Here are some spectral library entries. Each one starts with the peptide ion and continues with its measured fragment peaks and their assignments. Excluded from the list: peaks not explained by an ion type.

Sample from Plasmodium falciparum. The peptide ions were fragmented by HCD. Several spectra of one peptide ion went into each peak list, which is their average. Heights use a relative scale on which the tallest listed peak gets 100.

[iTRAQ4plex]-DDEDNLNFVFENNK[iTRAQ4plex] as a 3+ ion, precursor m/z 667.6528
102.055 10 imm(E)
145.109 21 tag ion
200.140 7 internal NL-CO
202.083 7 internal DN-CO
216.099 5 internal EN-CO
219.150 15 internal FV-CO
226.084 6 internal EN-H2O
228.135 12 internal NL
229.094 8 internal NN
230.078 9 internal DN
234.125 10 internal NF-CO
244.094 6 internal EN
247.145 6 internal FV
249.124 13 internal FE-CO
260.137 6 b1
262.120 7 internal NF
277.120 10 internal FE
291.216 63 y1
342.179 4 internal NLN
375.165 23 b2
388.233 10 y2-NH3
398.210 4 y5++
405.259 36 y2
502.277 15 y3-NH3
504.208 18 b3
519.302 50 y3
601.226 4 b4-H2O
619.236 45 b4
630.336 14 y4-H2O
631.322 10 y4-NH3
648.346 35 y4
705.285 6 a5
715.268 5 b5-H2O
716.254 8 b5-NH3
733.279 100 b5
778.390 16 y5-NH3
795.416 84 y5
818.368 11 a6
846.363 46 b6
877.463 4 y6-NH3
894.485 19 y6
932.412 6 a7
943.381 9 b7-NH3
960.407 64 b7
1041.556 6 y7
1079.482 5 a8
1107.476 18 b8
Confidence in the match: confident

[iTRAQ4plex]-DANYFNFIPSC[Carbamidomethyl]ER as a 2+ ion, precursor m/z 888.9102
136.076 12 imm(Y)
145.109 12 tag ion
175.119 5 y1
260.136 8 b1
331.175 3 b2
417.223 6 a3
445.217 46 b3
539.223 3 internal NYFN
551.224 5 y4
580.285 29 a4
608.281 39 b4
630.264 4 y5-H2O
631.249 19 y5-NH3
648.277 100 y5
755.347 8 b5
761.359 12 y6
869.385 13 b6
880.403 7 precursor-NH3++
908.429 12 y7
1016.461 8 b7
1022.475 7 y8
1023.465 3 y8 13C
Confidence in the match: confident

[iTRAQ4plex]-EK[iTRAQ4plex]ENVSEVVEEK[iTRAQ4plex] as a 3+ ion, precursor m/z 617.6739
145.108 14 tag ion
201.123 2 internal EV-CO
217.082 5 internal SE
229.118 8 internal EV
291.215 45 y1
316.151 5 internal VSE
338.199 8 b3++
374.220 2 y5++
395.220 55 b4++
402.247 22 y2-H2O
420.257 35 y2
479.266 29 b6-H2O++
488.271 30 b6++
531.290 27 y3-H2O
543.787 33 b7-H2O++
549.300 56 y3
552.792 100 b7++
593.317 3 b8-H2O++
593.816 3 b8-NH3++
602.326 51 b8++
611.670 12 precursor-H2O+++
648.368 63 y4
651.862 8 b9++
716.383 6 b10++
747.437 20 y5
789.435 16 b4
858.470 3 y6-H2O
876.481 9 y6
888.505 7 b5
963.511 13 y7
975.539 3 b6
1104.577 8 b7
Confidence in the match: confident